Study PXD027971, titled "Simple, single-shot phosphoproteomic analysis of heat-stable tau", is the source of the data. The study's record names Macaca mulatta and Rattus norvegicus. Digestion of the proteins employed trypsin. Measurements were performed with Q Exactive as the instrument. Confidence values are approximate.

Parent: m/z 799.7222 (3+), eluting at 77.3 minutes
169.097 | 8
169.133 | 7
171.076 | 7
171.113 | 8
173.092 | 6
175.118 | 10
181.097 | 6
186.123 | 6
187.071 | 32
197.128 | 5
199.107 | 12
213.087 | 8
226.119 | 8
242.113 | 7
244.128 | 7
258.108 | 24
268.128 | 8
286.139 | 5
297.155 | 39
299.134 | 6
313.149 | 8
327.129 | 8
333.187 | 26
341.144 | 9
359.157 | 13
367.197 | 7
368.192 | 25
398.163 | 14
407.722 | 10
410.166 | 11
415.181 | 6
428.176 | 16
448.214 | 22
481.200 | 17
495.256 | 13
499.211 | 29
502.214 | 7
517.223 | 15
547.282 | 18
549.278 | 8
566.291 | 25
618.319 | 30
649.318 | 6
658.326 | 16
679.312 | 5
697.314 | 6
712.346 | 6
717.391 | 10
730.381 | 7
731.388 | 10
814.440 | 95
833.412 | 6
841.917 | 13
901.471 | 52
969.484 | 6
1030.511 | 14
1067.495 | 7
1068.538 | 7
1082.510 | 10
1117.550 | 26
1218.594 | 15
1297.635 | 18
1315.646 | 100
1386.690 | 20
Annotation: 175.118 is y1 +R, 333.187 is y3 +AS, 448.214 is y4 +D, 547.282 is y5 +V, 618.319 is y6 +A, 717.391 is y7 +V, 814.440 is y8 +P, 407.722 is y8 2+, 901.471 is y9 +S, 1030.511 is y10 +E, 1117.550 is y11 +S, 1218.594 is y12 +T, 1315.646 is y13 +P, 658.326 is y13 2+, 1386.690 is y14 +A, 841.917 is y17 2+ +PAQ, 187.071 is b2 +DA, 258.108 is b3 +A, 359.157 is b4 +T, 517.223 is b6 +SA, 1082.510 is b12, 1297.635 is y13-H2O, 649.318 is y13-H2O 2+, 833.412 is y17-NH3 2+, 341.144 is b4-H2O, 428.176 is b5-H2O, 499.211 is b6-H2O, 697.314 is b8-H2O, 169.097 is int(AP), 169.133 is int(PV-CO), 171.113 is int(VA), 173.092 is int(AT), 181.097 is int(PT-H2O), 197.128 is int(PV), 199.107 is int(PT), 226.119 is int(AAT-H2O), 244.128 is int(AAT), 268.128 is int(PTS-H2O), 286.139 is int(PTS), 297.155 is int(PAQ), 367.197 is int(APTP), 368.192 is int(PAQA), 415.181 is int(PTSE), 495.256 is int(PTPAQ), 502.214 is int(PTSES), 566.291 is int(PTPAQA)
Sequence: DAATSAPTPAQAPTSESPVAVDASR 0.99
Modified residues: none
Formula: C99H161N29O40
Theoretical neutral mass: 2396.1456 Da
Error: -0.3 ppm
Share of listed intensity explained: 85%
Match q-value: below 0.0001
Protein: Sulfhydryl oxidase (GFER, I0FMX4)
Order taken from the database: D1-A2, S5-A6, P7-T8, P9-Q11, A23-S24